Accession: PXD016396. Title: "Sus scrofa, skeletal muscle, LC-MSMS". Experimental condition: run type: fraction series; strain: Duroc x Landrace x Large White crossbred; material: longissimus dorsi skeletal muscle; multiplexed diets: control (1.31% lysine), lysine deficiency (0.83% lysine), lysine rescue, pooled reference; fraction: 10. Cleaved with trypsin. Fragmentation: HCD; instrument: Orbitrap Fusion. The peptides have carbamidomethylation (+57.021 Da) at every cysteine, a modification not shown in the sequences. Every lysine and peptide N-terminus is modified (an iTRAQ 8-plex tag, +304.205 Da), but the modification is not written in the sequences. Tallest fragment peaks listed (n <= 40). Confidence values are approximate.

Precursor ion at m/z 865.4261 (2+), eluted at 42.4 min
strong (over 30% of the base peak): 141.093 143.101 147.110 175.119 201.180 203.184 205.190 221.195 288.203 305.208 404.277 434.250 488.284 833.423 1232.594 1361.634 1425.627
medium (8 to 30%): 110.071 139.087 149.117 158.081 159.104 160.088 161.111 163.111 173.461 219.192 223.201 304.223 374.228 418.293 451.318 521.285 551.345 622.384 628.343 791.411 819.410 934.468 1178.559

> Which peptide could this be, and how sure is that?
1. ESM[Oxidation]QSMLDAEIR, good

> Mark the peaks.
y1 (175.119), y2 (288.203), y4 (488.284), b2 (521.285), b5-CH4SO (819.410), prec-CH4SO^2 (833.423), y8 (934.468), y11-CH4SO (1232.594), b10-NH3 (1425.627)

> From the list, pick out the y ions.
y1, y2, y4 and y8.

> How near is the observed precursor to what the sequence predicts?
Error +2.7 ppm vs. calculated m/z 865.4237.

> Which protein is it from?
Myosin-2 (MYH2, Q9TV63), residues 1599 to 1610; number of other genes with the same peptide: 10.

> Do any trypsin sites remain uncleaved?
There are none.